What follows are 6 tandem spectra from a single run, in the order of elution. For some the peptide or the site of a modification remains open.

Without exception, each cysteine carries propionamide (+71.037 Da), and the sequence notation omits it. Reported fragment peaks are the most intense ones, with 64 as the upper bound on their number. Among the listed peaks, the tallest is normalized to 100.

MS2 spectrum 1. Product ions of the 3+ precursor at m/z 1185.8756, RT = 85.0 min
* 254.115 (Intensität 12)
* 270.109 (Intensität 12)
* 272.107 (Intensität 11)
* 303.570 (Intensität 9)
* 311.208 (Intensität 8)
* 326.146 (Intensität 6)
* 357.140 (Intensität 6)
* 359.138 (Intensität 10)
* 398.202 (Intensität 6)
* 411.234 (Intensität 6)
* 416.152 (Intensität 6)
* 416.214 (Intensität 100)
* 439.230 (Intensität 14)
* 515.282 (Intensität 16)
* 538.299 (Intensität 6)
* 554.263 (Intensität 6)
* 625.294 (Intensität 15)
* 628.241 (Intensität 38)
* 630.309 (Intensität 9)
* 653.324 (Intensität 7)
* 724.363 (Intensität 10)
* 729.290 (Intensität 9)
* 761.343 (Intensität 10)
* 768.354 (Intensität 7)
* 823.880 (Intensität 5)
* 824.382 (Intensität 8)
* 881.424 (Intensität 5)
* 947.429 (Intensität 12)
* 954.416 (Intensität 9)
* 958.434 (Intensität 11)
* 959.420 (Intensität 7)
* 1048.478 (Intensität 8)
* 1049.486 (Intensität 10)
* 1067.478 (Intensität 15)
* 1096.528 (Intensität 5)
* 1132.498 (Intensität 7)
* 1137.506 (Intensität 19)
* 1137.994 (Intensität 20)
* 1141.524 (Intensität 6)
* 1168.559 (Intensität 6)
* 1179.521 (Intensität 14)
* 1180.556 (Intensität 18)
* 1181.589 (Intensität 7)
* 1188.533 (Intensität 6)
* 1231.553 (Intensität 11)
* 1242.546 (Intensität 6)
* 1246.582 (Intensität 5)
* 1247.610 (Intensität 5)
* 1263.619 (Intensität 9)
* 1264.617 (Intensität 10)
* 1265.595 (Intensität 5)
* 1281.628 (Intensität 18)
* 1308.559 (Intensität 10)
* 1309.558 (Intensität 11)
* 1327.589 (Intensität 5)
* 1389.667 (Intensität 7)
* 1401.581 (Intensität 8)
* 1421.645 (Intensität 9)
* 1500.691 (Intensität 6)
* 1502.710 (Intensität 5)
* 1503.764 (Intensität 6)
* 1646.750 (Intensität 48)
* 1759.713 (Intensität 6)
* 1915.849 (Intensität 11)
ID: ADPNNIVDDLLTPCSPGDPGAIEMTWMDVPGDK selected as M+1
Probability: 0.90
Molecular formula: C152H236N38O54S3
Matched intensity: 67%
From protein: Vacuolar protein sorting-associated protein 4B (VPS4B, Q0VD48)
Residues whose order the peaks leave open: A1-I6, L10-T12, P13-S15, P16-D18, P19-A21, P30-K33
What each peak is:
| m/z | ion |
|---|---|
| 416.214 | y4 |
| 515.282 | y5 |
| 630.309 | y6 |
| 761.343 | y7 |
| 947.429 | y8 |
| 1048.478 | y9 |
| 1179.521 | y10 |
| 1308.559 | y11 |
| 1421.645 | y12 |
| 1646.750 | y15 |
| 823.880 | y15^2+ |
| 1915.849 | y18 |
| 958.434 | y18^2+ |
| 1137.506 | y21^2+ |
| 625.294 | b6 |
| 724.363 | b7 |
| 954.416 | b9 |
| 1281.628 | b12 |
| 398.202 | y4-18 |
| 1049.486 | b10-18 |
| 1263.619 | b12-18 |
| 270.109 | int PGD |
| 272.107 | int PC |
| 326.146 | int PNN |
| 357.140 | int SPGD |
| 359.138 | int PCS |
| 439.230 | int PNNI |
| 538.299 | int PNNIV |
| 628.241 | int PCSPGD |
| 653.324 | int PNNIVD |
| 824.382 | y15^2+ M+1 |
| 1264.617 | b12-18 M+1 |
| 1309.558 | y11 M+1 |

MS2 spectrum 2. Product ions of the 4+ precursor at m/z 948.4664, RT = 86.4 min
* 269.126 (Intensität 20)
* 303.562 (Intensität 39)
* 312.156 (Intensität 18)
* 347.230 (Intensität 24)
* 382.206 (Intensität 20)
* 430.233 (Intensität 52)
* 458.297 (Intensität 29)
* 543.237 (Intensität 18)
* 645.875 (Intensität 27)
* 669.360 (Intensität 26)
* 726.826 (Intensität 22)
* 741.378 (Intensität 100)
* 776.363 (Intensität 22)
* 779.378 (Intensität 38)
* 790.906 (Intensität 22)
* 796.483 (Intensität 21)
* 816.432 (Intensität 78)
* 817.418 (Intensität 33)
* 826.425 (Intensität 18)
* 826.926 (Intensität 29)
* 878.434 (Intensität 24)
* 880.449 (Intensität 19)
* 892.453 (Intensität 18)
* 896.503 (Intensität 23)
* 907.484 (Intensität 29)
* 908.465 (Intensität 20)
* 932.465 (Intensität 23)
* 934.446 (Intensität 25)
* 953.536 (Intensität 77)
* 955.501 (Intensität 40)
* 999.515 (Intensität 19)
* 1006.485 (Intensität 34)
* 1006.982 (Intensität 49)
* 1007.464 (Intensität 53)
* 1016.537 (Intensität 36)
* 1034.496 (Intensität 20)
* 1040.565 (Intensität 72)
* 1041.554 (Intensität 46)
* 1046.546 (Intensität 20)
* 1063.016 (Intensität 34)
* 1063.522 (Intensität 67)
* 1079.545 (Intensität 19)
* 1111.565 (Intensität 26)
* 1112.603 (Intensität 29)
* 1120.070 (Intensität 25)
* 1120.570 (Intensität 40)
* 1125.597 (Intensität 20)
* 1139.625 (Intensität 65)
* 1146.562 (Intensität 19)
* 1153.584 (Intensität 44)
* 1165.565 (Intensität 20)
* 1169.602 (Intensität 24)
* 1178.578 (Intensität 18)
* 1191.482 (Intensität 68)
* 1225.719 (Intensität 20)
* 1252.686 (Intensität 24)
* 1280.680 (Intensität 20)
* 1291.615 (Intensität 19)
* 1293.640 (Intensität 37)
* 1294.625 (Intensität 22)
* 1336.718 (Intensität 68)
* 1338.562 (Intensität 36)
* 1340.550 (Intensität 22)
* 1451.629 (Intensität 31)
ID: EGMGIASSDEVDFLVLLDNMAAEQVHSLPSCPTLK selected as M+3
Probability: 0.55
Also possible: EGMGIASSDEVDFLVLLDN[+0.9840]MAAEQVHSLPSCPTLK selected as M+2 (confidence 0.35)
Either deamidation, or the instrument picked a heavier isotope.
From protein: Lysophosphatidic acid phosphatase type 6 (ACP6, A6H757)
What each peak is, taking the likeliest candidate:
| m/z | ion |
|---|---|
| 458.297 | y4 |
| 816.432 | y7 |
| 1016.537 | y9 |
| 1153.584 | y10 |
| 1252.686 | y11 |
| 790.906 | y14^2+ |
| 826.425 | y15^2+ |
| 1006.485 | y18^2+ |
| 1063.016 | y19^2+ |
| 817.418 | y22^3+ |
| 1191.482 | b12 |
| 1338.562 | b13 |
| 1451.629 | b14 |
| 999.515 | y9-17 |
| 826.926 | y15^2+ M+1 |
| 1006.982 | y18^2+ M+1 |
| 1063.522 | y19^2+ M+1 |

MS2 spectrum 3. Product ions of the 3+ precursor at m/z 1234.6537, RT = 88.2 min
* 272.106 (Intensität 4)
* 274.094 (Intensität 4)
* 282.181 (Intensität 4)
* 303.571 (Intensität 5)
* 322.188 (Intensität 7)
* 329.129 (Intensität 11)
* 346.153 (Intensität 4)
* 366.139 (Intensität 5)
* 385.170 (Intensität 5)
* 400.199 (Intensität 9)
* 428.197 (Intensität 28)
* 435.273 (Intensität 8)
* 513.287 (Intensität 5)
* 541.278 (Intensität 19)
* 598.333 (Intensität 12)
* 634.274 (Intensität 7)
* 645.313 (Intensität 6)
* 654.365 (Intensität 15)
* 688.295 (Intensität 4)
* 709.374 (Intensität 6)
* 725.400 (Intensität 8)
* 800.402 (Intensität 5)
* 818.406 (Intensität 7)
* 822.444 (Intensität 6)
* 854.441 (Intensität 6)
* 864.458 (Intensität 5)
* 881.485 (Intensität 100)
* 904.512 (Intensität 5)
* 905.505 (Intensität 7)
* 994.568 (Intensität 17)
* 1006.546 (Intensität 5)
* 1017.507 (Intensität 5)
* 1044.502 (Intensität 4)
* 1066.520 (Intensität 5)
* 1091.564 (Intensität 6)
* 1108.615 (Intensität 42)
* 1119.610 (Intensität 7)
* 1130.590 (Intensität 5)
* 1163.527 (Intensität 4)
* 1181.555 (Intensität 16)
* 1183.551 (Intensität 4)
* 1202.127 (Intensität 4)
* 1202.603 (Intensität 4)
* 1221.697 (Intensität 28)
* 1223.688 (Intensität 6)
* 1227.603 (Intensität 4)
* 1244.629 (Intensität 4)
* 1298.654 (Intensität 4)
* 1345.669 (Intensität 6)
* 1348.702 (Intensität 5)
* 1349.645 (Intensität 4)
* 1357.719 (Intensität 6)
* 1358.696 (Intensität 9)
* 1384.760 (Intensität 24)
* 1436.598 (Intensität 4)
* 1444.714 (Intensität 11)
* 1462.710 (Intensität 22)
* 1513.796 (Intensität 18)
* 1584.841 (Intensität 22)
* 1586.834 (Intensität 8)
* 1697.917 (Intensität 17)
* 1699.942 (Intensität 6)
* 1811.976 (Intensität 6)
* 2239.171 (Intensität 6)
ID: ENKFDALFTDPALPCGVILAEYLNLPSVYLFR selected as M+2
Probability: 0.90
Molecular formula: C174H263N39O48S
Matched intensity: 72%
Residues whose order the peaks leave open: E1-D5, A6-L7, F8-T9, P11-A12, P14-I18, P26-V28, F31-R32
What each peak is:
| m/z | ion |
|---|---|
| 322.188 | y2 |
| 435.273 | y3 |
| 598.333 | y4 |
| 881.485 | y7 |
| 994.568 | y8 |
| 1108.615 | y9 |
| 1221.697 | y10 |
| 1384.760 | y11 |
| 1513.796 | y12 |
| 1584.841 | y13 |
| 1697.917 | y14 |
| 1119.610 | y19^2+ |
| 634.274 | b5 |
| 818.406 | b7 |
| 1066.520 | b9 |
| 1181.555 | b10 |
| 1349.645 | b12 |
| 1462.710 | b13 |
| 864.458 | y7-17 |
| 688.295 | b6-17 |
| 800.402 | b7-18 |
| 1163.527 | b10-18 |
| 1444.714 | b13-18 |
| 272.106 | int PC |
| 282.181 | int PAL |
| 329.129 | int PCG |
| 385.170 | int TDPA |
| 428.197 | int PCGV |
| 541.278 | int PCGVI |
| 654.365 | int PCGVIL |

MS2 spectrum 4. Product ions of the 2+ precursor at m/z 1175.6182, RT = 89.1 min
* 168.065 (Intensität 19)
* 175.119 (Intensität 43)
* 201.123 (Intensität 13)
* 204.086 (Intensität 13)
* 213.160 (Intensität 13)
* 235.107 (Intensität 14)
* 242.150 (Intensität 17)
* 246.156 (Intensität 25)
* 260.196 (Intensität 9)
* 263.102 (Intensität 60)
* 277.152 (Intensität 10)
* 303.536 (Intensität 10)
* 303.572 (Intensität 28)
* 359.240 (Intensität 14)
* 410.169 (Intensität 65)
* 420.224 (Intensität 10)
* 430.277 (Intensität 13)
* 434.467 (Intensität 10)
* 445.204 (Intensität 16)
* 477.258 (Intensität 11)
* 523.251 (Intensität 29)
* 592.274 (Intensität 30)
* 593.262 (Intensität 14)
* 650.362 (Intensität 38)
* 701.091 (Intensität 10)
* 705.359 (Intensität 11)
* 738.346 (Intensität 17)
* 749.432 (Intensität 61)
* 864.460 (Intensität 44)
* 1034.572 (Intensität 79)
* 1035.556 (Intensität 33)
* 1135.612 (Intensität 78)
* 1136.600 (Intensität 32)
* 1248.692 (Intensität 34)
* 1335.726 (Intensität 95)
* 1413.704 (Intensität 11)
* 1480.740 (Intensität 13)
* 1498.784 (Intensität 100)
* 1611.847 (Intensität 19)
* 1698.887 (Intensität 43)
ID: DFFLQSLYSLTGLDVGYAIAR selected as M+1
Probability: 0.99
Molecular formula: C110H165N25O32
Matched intensity: 77%
From protein: Solute carrier family 26 member 1 (SLC26A1, A0A3Q1M3P2)
Residues whose order the peaks leave open: D1-F2, G12-L13, G16-Y17
What each peak is:
| m/z | ion |
|---|---|
| 175.119 | y1 |
| 246.156 | y2 |
| 359.240 | y3 |
| 430.277 | y4 |
| 650.362 | y6 |
| 749.432 | y7 |
| 864.460 | y8 |
| 1034.572 | y10 |
| 1135.612 | y11 |
| 1248.692 | y12 |
| 1335.726 | y13 |
| 1498.784 | y14 |
| 1698.887 | y16 |
| 263.102 | b2 |
| 410.169 | b3 |
| 523.251 | b4 |
| 738.346 | b6 |
| 1035.556 | y19-17^2+ |
| 235.107 | a2 |
| 201.123 | int SL |
| 242.150 | int LQ |
| 277.152 | int LY |

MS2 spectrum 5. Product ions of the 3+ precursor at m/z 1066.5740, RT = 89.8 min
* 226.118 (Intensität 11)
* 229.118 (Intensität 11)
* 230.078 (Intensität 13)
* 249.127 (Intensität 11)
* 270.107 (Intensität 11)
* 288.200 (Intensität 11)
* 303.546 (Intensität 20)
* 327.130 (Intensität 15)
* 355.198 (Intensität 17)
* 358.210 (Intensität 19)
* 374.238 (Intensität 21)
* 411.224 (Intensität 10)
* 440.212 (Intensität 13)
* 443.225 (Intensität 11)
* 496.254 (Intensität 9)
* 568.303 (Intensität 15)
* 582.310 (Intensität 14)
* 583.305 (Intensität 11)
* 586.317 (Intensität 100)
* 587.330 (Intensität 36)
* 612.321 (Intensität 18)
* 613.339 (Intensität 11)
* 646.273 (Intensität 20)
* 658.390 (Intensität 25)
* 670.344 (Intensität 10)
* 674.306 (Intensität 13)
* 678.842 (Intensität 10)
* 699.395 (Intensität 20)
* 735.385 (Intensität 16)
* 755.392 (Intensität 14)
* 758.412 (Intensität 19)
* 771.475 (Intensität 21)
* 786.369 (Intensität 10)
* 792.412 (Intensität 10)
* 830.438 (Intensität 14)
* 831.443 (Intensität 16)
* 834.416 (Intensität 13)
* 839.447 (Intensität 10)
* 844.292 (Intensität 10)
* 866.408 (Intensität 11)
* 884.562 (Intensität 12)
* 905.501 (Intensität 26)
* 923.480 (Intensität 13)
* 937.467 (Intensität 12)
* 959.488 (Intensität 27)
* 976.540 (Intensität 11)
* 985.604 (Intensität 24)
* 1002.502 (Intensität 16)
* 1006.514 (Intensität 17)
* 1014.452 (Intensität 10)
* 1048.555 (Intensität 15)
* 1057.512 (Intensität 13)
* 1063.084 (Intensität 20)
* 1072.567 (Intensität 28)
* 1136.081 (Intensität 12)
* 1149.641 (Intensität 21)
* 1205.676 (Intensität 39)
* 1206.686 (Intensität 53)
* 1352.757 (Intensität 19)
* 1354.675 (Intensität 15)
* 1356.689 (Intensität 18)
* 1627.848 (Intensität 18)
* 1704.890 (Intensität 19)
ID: LPEEISGLTSLTDLVISQNLLEMLPDGIGK selected as M+2
Probability: 0.85
Molecular formula: C141H239N33O48S
Matched intensity: 30%
From protein: Leucine-rich repeat-containing protein 1 (LRRC1, A0A3Q1LTV0)
Residues whose order the peaks leave open: L1-I5, S6-L8, T9-D13, L14-V15, I16-L20, P25-D26, G27-K30
What each peak is:
| m/z | ion |
|---|---|
| 374.238 | y4 |
| 586.317 | y6 |
| 699.395 | y7 |
| 830.438 | y8 |
| 959.488 | y9 |
| 1072.567 | y10 |
| 1627.848 | y15 |
| 582.310 | b5 |
| 839.447 | b8 |
| 1356.689 | b13 |
| 568.303 | y6-18 |
| 270.107 | int PDG |
| 440.212 | int PDGIG |
| 443.225 | int ISQN |
| 831.443 | y8 M+1 |

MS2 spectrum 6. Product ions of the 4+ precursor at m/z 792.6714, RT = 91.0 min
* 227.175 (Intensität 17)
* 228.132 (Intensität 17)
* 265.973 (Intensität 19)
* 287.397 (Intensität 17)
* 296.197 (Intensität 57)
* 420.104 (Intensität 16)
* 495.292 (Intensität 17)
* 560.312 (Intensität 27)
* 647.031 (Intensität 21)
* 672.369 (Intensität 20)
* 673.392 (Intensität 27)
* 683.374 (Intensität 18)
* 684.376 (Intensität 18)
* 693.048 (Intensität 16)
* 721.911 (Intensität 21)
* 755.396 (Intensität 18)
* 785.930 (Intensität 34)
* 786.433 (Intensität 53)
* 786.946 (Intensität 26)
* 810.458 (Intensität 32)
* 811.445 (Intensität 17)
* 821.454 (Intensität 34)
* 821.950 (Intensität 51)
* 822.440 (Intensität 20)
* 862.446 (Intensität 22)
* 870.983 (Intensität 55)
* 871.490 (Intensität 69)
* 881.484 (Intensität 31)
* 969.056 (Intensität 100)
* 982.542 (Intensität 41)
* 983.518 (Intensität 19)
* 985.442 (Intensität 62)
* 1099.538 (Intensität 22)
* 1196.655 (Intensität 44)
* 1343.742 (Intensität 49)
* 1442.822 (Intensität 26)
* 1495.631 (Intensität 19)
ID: ILDDEAAQELMPVVAGAVFTLTAHLSQAVR selected as M+2
Probability: 0.90
Molecular formula: C140H229N37O44S
Matched intensity: 75%
From protein: Nucleoporin 205 (NUP205, A0A3Q1N4S4)
Residues whose order the peaks leave open: D3-E9, L10-M11, P12-V13, G16-A17, T20-L21, S26-R30
What each peak is:
| m/z | ion |
|---|---|
| 560.312 | y5 |
| 673.392 | y6 |
| 810.458 | y7 |
| 881.484 | y8 |
| 982.542 | y9 |
| 1196.655 | y11 |
| 1343.742 | y12 |
| 672.369 | y12^2+ |
| 1442.822 | y13 |
| 721.911 | y13^2+ |
| 785.930 | y15^2+ |
| 821.454 | y16^2+ |
| 870.983 | y17^2+ |
| 969.056 | y19^2+ |
| 227.175 | b2 |
| 985.442 | b9 |
| 228.132 | int VAG |
| 296.197 | int PVV |
| 495.292 | int PVVAGA |
| 786.433 | y15^2+ M+1 |
| 821.950 | y16^2+ M+1 |
| 871.490 | y17^2+ M+1 |

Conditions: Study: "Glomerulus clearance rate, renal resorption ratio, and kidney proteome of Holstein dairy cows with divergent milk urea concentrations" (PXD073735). Source species: Bos taurus. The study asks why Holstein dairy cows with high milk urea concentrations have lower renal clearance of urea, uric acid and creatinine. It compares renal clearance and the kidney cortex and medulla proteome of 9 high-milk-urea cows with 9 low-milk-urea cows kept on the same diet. Sample details: strain: German Holstein; material: kidney cortex and medulla; medium: total mixed ration, 15% crude protein. Digestion of the proteins employed trypsin. Instrument used: Q Exactive HF.